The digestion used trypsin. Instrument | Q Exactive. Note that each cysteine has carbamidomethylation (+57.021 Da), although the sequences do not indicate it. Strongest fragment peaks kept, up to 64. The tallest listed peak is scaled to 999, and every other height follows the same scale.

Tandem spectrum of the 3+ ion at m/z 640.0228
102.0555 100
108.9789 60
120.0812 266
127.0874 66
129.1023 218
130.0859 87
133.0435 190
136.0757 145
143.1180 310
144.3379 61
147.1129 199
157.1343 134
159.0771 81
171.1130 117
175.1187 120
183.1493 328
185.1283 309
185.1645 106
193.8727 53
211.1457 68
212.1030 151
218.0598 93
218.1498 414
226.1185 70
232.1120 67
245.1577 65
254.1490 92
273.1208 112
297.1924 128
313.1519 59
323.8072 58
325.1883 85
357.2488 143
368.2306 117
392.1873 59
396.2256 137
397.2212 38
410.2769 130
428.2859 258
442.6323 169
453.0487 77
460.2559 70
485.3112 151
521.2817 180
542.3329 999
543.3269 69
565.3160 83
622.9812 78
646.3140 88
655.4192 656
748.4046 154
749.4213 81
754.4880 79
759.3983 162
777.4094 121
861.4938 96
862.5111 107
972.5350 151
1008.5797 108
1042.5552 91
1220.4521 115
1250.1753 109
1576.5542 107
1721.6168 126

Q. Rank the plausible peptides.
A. IASATYGLVAGCVIGGPIAK
Confidence: 99%

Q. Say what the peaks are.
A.
129.1023  y1-H2O
130.0859  y1-NH3
133.0435  C(cam) immonium
136.0757  Y immonium
143.1180  int. GL-CO
147.1129  y1
157.1343  a2
159.0771  int. AS
171.1130  int. GL
183.1493  int. PI-CO
185.1283  b2
211.1457  int. PI
212.1030  int. GGP
218.0598  int. GC
218.1498  y2
254.1490  b3-H2O
325.1883  b4-H2O
410.2769  y4-H2O
428.2859  y4
485.3112  y5
542.3329  y6
646.3140  b7-H2O
655.4192  y7
749.4213  a8
754.4880  y8
759.3983  b8-H2O
777.4094  b8
1042.5552  y11

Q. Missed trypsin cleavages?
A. Zero.

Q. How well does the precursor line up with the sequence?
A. Referenced to the computed m/z of 640.0204, the error is +3.8 ppm.

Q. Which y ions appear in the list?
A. y1, y2, y4, y5, y6, y7, y8 and y11.

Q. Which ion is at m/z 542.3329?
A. m/z 542.3329 corresponds to y6, i.e. the last 6 residues (GGPIAK), charge 1+.